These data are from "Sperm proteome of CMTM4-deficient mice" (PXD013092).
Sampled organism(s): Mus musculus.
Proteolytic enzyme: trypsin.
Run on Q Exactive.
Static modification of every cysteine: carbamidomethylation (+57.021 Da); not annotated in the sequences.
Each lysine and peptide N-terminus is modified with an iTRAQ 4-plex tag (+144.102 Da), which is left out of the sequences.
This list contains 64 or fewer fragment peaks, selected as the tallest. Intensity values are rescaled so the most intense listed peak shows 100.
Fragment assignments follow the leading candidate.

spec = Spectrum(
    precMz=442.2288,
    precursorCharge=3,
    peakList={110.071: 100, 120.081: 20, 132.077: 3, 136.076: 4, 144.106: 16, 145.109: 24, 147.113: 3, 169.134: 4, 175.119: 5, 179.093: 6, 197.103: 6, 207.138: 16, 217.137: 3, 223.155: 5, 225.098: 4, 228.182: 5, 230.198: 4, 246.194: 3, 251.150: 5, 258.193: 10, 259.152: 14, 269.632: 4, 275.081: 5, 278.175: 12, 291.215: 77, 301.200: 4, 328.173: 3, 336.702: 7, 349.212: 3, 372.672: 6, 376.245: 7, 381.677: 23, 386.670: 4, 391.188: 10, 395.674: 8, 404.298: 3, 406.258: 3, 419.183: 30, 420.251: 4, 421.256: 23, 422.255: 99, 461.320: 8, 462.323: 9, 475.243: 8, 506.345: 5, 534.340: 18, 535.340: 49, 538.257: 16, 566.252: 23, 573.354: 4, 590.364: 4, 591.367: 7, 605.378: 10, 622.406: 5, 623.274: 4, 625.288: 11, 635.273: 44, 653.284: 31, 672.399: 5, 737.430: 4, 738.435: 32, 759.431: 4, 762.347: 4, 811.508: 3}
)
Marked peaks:
- y1, 291.215
- y2, 422.255
- y3, 535.340
- y4, 672.399
- y4(2+), 336.702
- y5, 759.431
- b1, 259.152
- b2, 419.183
- b3, 566.252
- b4, 653.284
- b5(2+), 395.674
- b4-18, 635.273
- b5-18(2+), 386.670
- a2, 391.188
- a3, 538.257
- a4, 625.288
- int(SH-28), 197.103
- int(HL-28), 223.155
- int(SH), 225.098
- int(HL), 251.150
- immonium H, 110.071
- immonium F, 120.081
- cleaved tag, 145.109
Potential peptides:
1) NCFSHLMK - very strong
PTMs: only the fixed ones
Theoretical neutral mass: 1323.6671 Da
Precursor mass error: -1.9 ppm
Matched intensity: 66%
Bond coverage: 7 of 7
Stretches of unproven order: none